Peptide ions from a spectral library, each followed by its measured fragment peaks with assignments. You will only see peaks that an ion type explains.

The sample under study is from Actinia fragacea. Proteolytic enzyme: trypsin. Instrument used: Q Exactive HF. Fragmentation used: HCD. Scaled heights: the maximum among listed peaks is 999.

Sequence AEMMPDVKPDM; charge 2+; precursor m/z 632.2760
moz=102.056 | y=254 | assignment=immonium E
moz=104.053 | y=434 | assignment=immonium M
moz=173.092 | y=246 | assignment=a(2)+
moz=201.087 | y=999 | assignment=b(2)+
moz=312.156 | y=466 | assignment=int(PDV)
moz=332.128 | y=571 | assignment=b(3)+
moz=362.138 | y=215 | assignment=y(3)+
moz=401.195 | y=164 | assignment=y(7)++
moz=440.251 | y=329 | assignment=int(PDVK)
moz=490.233 | y=174 | assignment=y(4)+
moz=589.300 | y=129 | assignment=y(5)+
moz=801.382 | y=482 | assignment=y(7)+
Assignment confidence: confident